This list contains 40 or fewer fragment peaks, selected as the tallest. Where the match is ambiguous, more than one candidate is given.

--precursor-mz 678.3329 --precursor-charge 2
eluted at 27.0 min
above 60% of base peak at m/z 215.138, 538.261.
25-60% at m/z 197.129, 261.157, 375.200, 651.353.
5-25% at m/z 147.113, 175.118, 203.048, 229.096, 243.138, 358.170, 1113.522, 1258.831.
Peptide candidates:
1. ELSNNFIYNNK (secure, 99%)
Calculated mass: 1354.6517 Da
Backbone bonds with an ion: 6 of 10
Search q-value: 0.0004
Order not fixed by the main ion series: E1-L2, S3-F6
Assigned peaks:
| m/z | ion |
|---|---|
| 147.11 | y1 |
| 215.14 | a2 |
| 243.14 | b2 |
| 261.16 | y2 |
| 358.17 | y3-NH3 |
| 375.20 | y3 |
| 538.26 | y4 |
| 651.35 | y5 |
| 1113.52 | y9 |

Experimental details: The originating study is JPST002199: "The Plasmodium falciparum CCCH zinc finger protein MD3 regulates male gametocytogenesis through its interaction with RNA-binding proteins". The sample: organism: Plasmodium falciparum. Digestion: trypsin. Fragmentation | HCD.